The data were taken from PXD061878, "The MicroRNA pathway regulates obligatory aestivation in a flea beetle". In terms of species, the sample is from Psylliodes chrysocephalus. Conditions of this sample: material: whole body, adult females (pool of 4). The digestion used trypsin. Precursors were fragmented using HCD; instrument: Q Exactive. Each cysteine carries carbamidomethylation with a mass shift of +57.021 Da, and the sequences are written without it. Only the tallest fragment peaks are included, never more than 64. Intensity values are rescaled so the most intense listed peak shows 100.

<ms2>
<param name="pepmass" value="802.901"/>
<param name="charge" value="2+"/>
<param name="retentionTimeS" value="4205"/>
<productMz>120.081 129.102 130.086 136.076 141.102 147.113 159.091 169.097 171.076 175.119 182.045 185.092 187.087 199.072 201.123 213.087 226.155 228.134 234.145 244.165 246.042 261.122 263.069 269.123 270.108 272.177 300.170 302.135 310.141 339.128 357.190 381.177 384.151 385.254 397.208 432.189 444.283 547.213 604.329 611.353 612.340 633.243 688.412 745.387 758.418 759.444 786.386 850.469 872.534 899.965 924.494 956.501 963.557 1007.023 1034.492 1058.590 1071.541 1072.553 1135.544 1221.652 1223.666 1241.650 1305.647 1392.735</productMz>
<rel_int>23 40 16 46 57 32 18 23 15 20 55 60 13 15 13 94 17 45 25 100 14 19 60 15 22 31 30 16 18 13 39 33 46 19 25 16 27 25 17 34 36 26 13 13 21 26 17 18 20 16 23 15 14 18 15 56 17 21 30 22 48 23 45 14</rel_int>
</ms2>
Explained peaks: y1 (147.113), y2 (244.165), y4 (444.283), y6 (688.412), y7 (759.444), y8 (872.534), y10 (1058.590), y11 (1221.652), y13 (1392.735), y14(2+) (745.387), b2 (213.087), b3 (270.108), b4 (384.151), b5 (547.213), y1-H2O (129.102), y1-NH3 (130.086), y2-H2O (226.155), a2 (185.092), internal-PGN (269.123), internal-PGNY (432.189), Y immonium (136.076)
Match: DPGNYGELAMISLPK, 0.99
Chemical formula: C71H113N17O23S
Monoisotopic mass: 1603.7916 Da
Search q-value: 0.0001
Neutral mass: 1603.787 Da
Order taken from the database: G6-E7, M10-I11, S12-L13